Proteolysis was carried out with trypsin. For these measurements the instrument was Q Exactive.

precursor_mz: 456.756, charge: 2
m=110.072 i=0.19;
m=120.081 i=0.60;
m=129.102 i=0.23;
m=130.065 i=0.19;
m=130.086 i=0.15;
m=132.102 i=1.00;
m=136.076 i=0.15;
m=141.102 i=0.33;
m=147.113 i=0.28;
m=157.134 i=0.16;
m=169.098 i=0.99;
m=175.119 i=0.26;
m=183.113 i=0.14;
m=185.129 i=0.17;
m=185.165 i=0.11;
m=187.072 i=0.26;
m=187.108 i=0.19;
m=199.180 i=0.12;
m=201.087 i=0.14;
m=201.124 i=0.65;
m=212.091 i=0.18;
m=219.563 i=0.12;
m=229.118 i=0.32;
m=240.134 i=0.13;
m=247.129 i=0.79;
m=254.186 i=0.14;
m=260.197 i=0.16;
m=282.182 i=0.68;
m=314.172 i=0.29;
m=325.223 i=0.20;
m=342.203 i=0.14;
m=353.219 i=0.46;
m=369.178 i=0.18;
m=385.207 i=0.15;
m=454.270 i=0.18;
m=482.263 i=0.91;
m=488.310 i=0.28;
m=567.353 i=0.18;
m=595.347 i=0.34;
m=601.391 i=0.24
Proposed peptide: PAIAELADL (99%)
Elemental formula: C41H69N9O14
Monoisotopic mass: 911.4964 Da
Share of listed intensity explained: 62%
Cleavages seen: 7 of 8
Neutral mass: 911.497 Da
Fragment ions: 132.102 = y(1), 247.129 = y(2), 169.098 = b(2), 282.182 = b(3), 353.219 = b(4), 482.263 = b(5), 595.347 = b(6), 229.118 = y(2)-H2O, 141.102 = a(2), 254.186 = a(3), 325.223 = a(4), 454.270 = a(5), 567.353 = a(6), 157.134 = int. AI-CO, 185.129 = int. AI, 187.072 = int. AD, 201.087 = int. AE, 314.172 = int. IAE, 385.207 = int. AIAE